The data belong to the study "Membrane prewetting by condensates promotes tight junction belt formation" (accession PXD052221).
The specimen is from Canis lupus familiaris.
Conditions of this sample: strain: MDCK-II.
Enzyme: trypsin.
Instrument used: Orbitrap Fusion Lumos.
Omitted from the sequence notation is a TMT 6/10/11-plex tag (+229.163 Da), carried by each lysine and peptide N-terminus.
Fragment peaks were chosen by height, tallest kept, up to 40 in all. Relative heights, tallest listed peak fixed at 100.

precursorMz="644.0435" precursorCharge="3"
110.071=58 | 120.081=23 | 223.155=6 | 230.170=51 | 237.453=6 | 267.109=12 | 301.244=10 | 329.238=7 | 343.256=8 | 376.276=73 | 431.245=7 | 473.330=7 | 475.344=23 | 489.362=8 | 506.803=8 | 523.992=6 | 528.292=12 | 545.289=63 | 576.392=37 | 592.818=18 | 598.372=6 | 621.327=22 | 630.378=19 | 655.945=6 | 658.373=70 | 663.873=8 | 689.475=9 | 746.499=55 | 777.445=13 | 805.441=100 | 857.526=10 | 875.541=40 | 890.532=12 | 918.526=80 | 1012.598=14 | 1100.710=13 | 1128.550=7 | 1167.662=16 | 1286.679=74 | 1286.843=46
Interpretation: SNNIFLHEGLTVK
Chance of being right: 0.99
Modified residues: only the fixed ones
Formula: C82[13C]8H146N20[15N]2O24
Theoretical neutral mass: 1929.1089 Da
Matched intensity: 78%
Bonds covered: 11 of 12
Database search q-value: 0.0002
Precursor neutral mass: 1929.109 Da
Order taken from the database: S1-N2
Annotation: {"y1": 376.276, "y2": 475.344, "y3": 576.392, "y4": 689.475, "y5": 746.499, "y6": 875.541, "y7": 1012.598, "y7^2": 506.803, "b2": 431.245, "b3": 545.289, "b4": 658.373, "b5": 805.441, "b6": 918.526, "b7^2": 528.292, "b8^2": 592.818, "b9^2": 621.327, "y6-H2O": 857.526, "a4": 630.378, "a5": 777.445, "a6": 890.532, "HE internal": 267.109, "H immonium": 110.071, "F immonium": 120.081, "whole tag": 230.170}